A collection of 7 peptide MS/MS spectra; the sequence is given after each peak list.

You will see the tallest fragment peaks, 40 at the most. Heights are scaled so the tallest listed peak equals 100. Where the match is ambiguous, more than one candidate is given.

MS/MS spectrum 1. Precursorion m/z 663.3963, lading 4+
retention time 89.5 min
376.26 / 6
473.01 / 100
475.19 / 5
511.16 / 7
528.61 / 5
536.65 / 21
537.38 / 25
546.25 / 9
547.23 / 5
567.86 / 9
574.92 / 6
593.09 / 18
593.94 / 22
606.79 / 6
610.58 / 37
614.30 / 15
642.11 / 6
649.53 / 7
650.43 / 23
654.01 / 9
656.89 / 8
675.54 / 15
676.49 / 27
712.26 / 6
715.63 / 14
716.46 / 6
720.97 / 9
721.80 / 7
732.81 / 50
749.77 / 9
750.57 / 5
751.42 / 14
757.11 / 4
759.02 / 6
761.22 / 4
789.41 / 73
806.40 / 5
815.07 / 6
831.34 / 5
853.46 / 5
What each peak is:
ion	m/z
y1	376.26
y4(2+)	473.01
b8(2+)	574.92
b9(2+)	610.58
y8(2+)	715.63
b11(2+)	732.81
y9(2+)	751.42
b12(2+)	789.41
y10(2+)	815.07
Best match: (tmt)-YGLPVNFQAMLLQPNK(tmt)K(tmt) at M+2 [highly likely, 90%]
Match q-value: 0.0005

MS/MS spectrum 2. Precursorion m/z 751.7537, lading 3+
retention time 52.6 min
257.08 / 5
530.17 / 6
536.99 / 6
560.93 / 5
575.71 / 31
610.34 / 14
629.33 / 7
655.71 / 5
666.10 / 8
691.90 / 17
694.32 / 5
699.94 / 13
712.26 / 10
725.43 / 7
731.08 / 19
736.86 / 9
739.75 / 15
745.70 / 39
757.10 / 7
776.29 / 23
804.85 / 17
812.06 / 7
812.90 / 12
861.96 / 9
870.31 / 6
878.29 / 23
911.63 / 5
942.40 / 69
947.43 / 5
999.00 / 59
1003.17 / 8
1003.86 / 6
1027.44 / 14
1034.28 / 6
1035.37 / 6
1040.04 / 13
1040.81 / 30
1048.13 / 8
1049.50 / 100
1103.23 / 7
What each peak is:
ion	m/z
y6	530.17
b10(2+)	560.93
b11(2+)	610.34
y7	629.33
b12(2+)	691.90
b5	694.32
prec-H2O(3+)	745.70
b14(2+)	812.90
b15(2+)	861.96
b16(2+)	911.63
b17(2+)	947.43
b20(2+)	1040.04
Best match: (tmt)-RGPGPGGPNTVYLQVVAAGGR at M+1 [almost certain, 99%]
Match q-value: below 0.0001

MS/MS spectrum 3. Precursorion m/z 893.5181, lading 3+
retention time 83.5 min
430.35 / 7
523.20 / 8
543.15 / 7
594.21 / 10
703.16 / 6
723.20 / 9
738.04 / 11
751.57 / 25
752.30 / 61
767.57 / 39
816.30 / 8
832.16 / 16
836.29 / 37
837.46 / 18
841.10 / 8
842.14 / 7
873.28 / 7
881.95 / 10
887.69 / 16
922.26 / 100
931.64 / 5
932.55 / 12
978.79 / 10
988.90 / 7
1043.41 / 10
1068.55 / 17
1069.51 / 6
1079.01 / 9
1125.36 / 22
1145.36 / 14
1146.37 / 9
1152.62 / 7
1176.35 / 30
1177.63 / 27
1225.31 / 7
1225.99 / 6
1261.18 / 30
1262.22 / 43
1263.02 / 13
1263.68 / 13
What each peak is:
ion	m/z
y2	523.20
b3	543.15
y3	594.21
b4	703.16
y4	723.20
b9(2+)	752.30
y9(2+)	767.57
b5	816.30
y10(2+)	832.16
y5	836.29
y5+i	837.46
y11(2+)	881.95
prec-H2O(3+)	887.69
b12(2+)	922.26
y12(2+)	931.64
b13(2+)	978.79
y13(2+)	988.90
b14(2+)	1043.41
y14(2+)	1068.55
y15(2+)	1125.36
b8	1145.36
b8+i	1146.37
b16(2+)	1152.62
y8	1176.35
Best match: (tmt)-SIIC(cam)ITVEK(tmt)PQDIEAFK(tmt) [almost certain, 99%]
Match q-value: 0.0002

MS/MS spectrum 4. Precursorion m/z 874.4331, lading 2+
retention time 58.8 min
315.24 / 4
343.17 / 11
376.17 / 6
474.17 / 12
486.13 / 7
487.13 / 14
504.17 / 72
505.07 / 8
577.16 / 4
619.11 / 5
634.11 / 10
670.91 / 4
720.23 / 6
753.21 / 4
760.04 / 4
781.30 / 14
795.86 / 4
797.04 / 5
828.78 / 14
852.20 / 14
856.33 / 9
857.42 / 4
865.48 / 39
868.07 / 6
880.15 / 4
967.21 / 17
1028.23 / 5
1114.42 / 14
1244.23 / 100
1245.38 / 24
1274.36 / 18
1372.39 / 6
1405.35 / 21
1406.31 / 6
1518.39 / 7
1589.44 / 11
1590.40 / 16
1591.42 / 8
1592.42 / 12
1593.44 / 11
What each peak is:
ion	m/z
a1	315.24
b1	343.17
y1	376.17
b2	474.17
y2-H2O	486.13
y2-NH3	487.13
y2	504.17
y2+i	505.07
y3	619.11
b3	634.11
y4	720.23
a4	753.21
b4	781.30
prec-H2O(2+)	865.48
b5	868.07
y5	880.15
y6	967.21
b6	1028.23
y7	1114.42
b8	1244.23
b8+i	1245.38
y8	1274.36
b9	1372.39
y9	1405.35
y9+i	1406.31
Best match: (tmt)-LMC(cam)FSC(cam)TDQK(tmt) [almost certain, 99%]
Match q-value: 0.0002

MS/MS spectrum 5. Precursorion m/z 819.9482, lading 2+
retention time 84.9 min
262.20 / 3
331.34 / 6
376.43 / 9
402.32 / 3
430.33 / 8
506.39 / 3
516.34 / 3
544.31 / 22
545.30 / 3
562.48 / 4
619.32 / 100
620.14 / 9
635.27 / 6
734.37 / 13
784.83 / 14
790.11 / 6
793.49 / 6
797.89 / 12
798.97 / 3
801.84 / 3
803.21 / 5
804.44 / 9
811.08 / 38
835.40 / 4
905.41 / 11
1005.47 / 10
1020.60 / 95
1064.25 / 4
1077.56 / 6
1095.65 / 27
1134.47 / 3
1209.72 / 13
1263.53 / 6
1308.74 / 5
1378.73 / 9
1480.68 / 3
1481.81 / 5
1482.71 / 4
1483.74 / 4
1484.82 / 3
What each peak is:
ion	m/z
b1	331.34
y1	376.43
a2	402.32
b2	430.33
a3	516.34
b3	544.31
y2	562.48
y3	619.32
y3+i	620.14
y4	734.37
b5	804.44
prec-H2O(2+)	811.08
y5	835.40
b6	905.41
b7	1020.60
y7	1095.65
y8	1209.72
b9	1263.53
y9	1308.74
Best match: (tmt)-TVNPYTN(deam)GWK(tmt) [almost certain, 99%]
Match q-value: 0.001

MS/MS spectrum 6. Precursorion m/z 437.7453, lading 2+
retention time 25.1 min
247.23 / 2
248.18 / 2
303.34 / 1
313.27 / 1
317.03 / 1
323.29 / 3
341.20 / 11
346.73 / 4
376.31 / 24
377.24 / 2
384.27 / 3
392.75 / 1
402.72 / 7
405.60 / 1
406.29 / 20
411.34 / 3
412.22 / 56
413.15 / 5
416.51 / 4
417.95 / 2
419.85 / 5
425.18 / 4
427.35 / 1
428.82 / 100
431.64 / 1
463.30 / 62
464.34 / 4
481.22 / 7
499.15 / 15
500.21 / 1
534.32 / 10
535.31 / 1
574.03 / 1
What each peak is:
ion	m/z
b4-H2O	323.29
b4	341.20
y1	376.31
y1+i	377.24
b5	412.22
b5+i	413.15
prec-H2O(2+)	428.82
y2	463.30
y2+i	464.34
b6-H2O	481.22
b6	499.15
b6+i	500.21
y3	534.32
y3+i	535.31
Best match: GPDAASK(tmt) [highly likely, 90%]
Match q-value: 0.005

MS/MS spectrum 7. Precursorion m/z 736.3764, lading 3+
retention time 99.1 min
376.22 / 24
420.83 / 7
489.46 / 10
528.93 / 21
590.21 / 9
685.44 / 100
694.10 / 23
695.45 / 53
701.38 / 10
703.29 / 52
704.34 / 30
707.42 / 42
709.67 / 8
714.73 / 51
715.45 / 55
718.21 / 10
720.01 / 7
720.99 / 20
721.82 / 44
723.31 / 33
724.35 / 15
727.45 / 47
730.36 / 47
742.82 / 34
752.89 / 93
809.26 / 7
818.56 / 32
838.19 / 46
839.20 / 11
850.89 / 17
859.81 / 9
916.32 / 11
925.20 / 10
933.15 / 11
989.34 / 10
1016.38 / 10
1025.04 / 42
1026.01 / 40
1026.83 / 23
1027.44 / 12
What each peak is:
ion	m/z
y1	376.22
y5(2+)	420.83
y2	489.46
y7(2+)	528.93
y3	590.21
y10(2+)	685.44
y4	703.29
y4+i	704.34
b4	723.31
b4+i	724.35
prec-H2O(3+)	730.36
y11(2+)	742.82
b11(2+)	752.89
b12(2+)	809.26
b5	838.19
b5+i	839.20
y13(2+) or b13-H2O(2+)	850.89
b13(2+)	859.81
b14(2+)	916.32
Best match: (tmt)-NYTDDAIETDDLTIK(tmt) with a sodium ion in place of a proton (+21.982 Da) (unlocalised) [highly likely, 90%]

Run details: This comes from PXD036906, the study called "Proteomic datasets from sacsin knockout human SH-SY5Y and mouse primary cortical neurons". In terms of species, the sample is from Mus musculus. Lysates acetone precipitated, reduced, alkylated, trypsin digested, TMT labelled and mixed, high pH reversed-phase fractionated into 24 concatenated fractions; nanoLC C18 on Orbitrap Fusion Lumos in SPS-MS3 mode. Proteolytic enzyme: trypsin. These are CID spectra. The fragment scans are low resolution (about ±0.5 m/z).